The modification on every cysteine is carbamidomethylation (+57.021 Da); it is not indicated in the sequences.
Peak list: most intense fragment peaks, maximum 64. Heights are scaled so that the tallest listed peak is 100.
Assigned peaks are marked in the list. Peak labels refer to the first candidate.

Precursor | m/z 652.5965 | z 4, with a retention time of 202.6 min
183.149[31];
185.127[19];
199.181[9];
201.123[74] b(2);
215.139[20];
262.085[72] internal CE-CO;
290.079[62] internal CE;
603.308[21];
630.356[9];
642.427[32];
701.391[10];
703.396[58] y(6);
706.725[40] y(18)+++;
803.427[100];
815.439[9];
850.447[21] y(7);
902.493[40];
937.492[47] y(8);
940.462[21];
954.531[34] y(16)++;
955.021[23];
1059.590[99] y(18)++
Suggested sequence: TVCEPIFEKPLKDISFGQVLMR
ID confidence: fairly high
Modified residues: only the fixed ones
Molecular formula: C118H191N29O33S2
Precursor mass error: -1.2 ppm
Bond coverage: 6 of 21
Organism: Pseudomonas putida
Precursor neutral mass: 2606.357 Da

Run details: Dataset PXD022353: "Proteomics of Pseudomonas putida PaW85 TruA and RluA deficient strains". The sample is from Pseudomonas putida KT2440. Sample details: strain: PaW85 (KT2440 isogenic); material: whole cells; genotype: wild type; medium: M9 glucose + casamino acids; time: mid-log phase. The protease here was trypsin. The experiment used LTQ Orbitrap XL as its mass spectrometer.